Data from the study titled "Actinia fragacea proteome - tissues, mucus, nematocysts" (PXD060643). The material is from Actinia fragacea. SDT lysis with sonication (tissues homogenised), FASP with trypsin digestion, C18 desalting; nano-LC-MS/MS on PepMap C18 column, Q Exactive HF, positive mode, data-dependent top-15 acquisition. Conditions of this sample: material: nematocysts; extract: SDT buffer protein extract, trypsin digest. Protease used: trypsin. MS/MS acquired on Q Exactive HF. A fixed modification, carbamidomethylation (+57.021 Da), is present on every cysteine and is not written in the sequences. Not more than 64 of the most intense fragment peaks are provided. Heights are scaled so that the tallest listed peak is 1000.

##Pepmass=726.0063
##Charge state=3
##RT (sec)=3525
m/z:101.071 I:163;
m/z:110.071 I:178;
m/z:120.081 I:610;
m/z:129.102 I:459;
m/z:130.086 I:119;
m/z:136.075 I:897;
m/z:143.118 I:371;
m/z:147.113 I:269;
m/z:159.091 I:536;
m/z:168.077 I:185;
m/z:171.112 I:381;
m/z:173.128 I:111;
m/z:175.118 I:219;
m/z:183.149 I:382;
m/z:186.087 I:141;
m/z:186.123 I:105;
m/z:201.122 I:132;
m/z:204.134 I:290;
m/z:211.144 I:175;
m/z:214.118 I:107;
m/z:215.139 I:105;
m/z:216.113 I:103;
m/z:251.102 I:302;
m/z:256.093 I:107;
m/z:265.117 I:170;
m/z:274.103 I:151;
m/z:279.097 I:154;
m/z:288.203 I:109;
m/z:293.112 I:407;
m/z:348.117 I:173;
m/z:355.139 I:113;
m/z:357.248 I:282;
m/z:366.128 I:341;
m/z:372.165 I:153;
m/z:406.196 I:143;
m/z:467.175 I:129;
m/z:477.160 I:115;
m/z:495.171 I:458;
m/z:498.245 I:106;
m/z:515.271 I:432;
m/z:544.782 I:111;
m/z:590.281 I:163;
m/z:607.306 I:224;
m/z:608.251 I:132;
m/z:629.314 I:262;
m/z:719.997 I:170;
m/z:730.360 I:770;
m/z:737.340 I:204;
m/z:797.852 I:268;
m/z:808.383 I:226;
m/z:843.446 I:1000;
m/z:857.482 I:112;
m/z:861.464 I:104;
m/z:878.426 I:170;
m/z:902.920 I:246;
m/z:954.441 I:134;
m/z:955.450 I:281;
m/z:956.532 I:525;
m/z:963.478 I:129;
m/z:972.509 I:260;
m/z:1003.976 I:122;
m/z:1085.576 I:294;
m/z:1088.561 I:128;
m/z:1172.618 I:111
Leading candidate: QGWPITYDDHSFDEQPLK
P(correct): 0.90
Competing matches: none in contention
Monoisotopic mass: 2174.9909 Da | Order taken from the database: Q1-G2, P4-I5, T6-H10, S11-Q15, P16-L17
Interpreted peaks: y1 147.113 | y3 357.248 | y8 963.478 | y13 2+ 797.852 | y15 2+ 902.920 | b2 186.087 | b3 372.165 | y1-H2O 129.102 | y1-NH3 130.086 | b2-H2O 168.077 | b3-NH3 355.139 | a1 101.071 | parent-H2O 3+ 719.997 | internal TYDD 495.171 | internal PITYD 590.281 | Imm-H 110.071 | Imm-F 120.081 | Imm-Y 136.075 | Imm-W 159.091